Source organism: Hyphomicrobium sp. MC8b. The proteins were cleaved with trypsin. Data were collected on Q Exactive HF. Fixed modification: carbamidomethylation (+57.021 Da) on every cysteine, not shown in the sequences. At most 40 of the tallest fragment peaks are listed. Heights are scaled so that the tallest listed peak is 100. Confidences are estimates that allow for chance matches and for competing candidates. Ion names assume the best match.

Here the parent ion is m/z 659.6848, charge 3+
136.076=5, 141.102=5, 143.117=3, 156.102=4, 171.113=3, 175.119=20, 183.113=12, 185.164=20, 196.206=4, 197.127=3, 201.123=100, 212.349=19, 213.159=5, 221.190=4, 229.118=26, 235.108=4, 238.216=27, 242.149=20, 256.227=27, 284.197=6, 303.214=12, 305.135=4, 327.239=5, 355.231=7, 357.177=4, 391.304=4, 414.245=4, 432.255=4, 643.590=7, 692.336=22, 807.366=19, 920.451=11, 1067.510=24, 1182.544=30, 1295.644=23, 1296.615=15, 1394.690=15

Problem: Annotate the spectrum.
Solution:
* 175.12 = y1 +R
* 303.21 = y2 +K
* 432.26 = y3 +E
* 692.34 = y5 +ME
* 807.37 = y6 +D
* 920.45 = y7 +I
* 1067.51 = y8 +F
* 1182.54 = y9 +D
* 1394.69 = y11 +VI
* 229.12 = b2 +DL
* 357.18 = b4 +AG
* 414.25 = y3-H2O
* 201.12 = a2
* 143.12 = int(GL-CO)
* 171.11 = int(GL)
* 185.16 = int(IV-CO)
* 213.16 = int(IV)
* 242.15 = int(LAG)
* 284.20 = int(GLI)
* 355.23 = int(LAGL)

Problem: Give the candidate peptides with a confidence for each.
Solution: DLAGLIVIDFIDMEEKR, 0.99

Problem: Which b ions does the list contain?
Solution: b2 and b4.

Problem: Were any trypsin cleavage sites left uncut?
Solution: Count: 1. Location: after K16.

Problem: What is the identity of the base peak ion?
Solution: The signal at m/z 201.123 corresponds to a2, namely the first 2 residues (DL), charge 1+, minus CO.